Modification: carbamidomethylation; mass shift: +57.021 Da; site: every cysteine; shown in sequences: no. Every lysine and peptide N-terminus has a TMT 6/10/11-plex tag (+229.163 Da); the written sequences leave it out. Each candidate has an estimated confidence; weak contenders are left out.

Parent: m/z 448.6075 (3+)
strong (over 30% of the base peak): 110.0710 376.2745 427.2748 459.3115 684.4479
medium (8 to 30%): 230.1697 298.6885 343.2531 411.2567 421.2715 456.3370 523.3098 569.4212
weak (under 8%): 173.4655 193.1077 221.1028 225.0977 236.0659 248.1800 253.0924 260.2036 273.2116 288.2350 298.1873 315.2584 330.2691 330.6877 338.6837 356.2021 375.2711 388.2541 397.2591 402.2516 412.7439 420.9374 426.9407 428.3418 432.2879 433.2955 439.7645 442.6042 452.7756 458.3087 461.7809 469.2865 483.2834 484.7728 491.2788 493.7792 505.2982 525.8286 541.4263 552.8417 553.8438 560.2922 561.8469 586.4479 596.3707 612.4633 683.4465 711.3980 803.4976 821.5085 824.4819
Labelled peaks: 376.27 = y1 +K, 523.31 = y2 +M(ox), 330.69 = y3^2 +H, 343.25 = b1 +I, 456.34 = b2 +I, 569.42 = b3 +L, 684.45 = b4 +D, 821.51 = b5 +H, 411.26 = b5^2, 484.77 = b6^2 +M(ox), 459.31 = y2-CH4SO, 505.30 = y2-H2O, 596.37 = y3-CH4SO, 298.69 = y3-CH4SO^2, 711.40 = y4-CH4SO, 824.48 = y5-CH4SO, 803.50 = b5-H2O, 402.25 = b5-H2O^2, 315.26 = a1, 428.34 = a2, 541.43 = a3, 427.27 = p-CH4SO^3, 442.60 = p-H2O^3, 225.10 = int DH-CO, 253.09 = int DH, 110.07 = imm(H), 230.17 = whole tag
Plausible peptides:
1. IILDHM(ox)K (confidence 99%)
Modified residues: oxidation on M6; Elemental formula: C55[13C]8H108N12[15N]2O15S; Theoretical neutral mass: 1342.8048 Da; Precursor mass error: -3.1 ppm; Intensity explained: 80%; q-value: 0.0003; From protein: Cytochrome c oxidase-like protein (CTHT_0014210, G0S1N2); Position in protein: 271-277; Protein's organism: Chaetomium thermophilum; Neutral mass: 1342.801 Da; Order taken from the database: none

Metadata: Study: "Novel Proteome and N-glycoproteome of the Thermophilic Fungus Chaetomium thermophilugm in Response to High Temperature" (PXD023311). Species: Thermochaetoides thermophila. The sample: strain: CGMCC 3.17990; material: mycelium; medium: CCM medium; time: 3 days growth; temperature: 30, 50 and 55 °C mixed in one TMT set; fraction: 12. Enzyme used for proteolysis: trypsin. Acquisition details: instrument Q Exactive Plus, fragmentation HCD.